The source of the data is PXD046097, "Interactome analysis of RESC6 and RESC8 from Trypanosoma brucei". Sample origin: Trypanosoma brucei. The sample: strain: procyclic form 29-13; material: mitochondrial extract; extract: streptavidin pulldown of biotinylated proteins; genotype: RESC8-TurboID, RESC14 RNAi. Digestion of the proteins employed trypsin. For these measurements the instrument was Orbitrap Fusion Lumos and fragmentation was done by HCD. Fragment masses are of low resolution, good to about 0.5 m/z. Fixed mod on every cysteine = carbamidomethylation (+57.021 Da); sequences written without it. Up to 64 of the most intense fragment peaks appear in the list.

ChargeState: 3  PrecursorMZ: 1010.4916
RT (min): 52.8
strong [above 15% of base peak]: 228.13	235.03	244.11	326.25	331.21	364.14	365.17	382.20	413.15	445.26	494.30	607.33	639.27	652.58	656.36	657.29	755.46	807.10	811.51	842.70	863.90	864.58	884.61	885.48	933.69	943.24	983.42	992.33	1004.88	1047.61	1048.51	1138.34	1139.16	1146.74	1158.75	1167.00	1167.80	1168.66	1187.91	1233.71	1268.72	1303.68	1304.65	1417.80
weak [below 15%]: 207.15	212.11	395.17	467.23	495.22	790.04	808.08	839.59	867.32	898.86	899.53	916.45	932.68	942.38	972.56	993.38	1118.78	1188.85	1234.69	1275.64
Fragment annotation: {"656.36": "y6", "1167.00": "y21^2+", "1303.68": "b11", "364.14": "b3-18", "244.11": "y2", "1138.34": "b20^2+", "807.10": "b14^2+", "657.29": "y6 isotope", "1047.61": "y9", "1304.65": "b11 isotope", "863.90": "y16^2+", "1187.91": "b21^2+", "933.69": "b17-18^2+", "755.46": "y7", "382.20": "b3", "1233.71": "y11", "884.61": "y8", "992.33": "b18^2+", "652.58": "b11^2+", "331.21": "y3", "1048.51": "y9 isotope", "1417.80": "y13", "445.26": "y4", "1146.74": "y10", "842.70": "b15^2+", "1004.88": "precursor-18^3+", "365.17": "b3-18 isotope", "1234.69": "y11 isotope", "1275.64": "a11", "207.15": "a2", "1118.78": "y20^2+", "898.86": "b16^2+", "932.68": "y17^2+ or y25^3+", "942.38": "b17^2+"}
Ranked matches:
  FSFLSDPSERHPPDALSVYEVPNNSPK 99%
Modifications: none; Mass error: -1.2 ppm; Matched intensity: 61%; Backbone bonds with an ion: 15 of 26; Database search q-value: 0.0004; Protein match: SET domain-containing protein (Tb04.1D20.170, Q57Y34); Organism: Trypanosoma brucei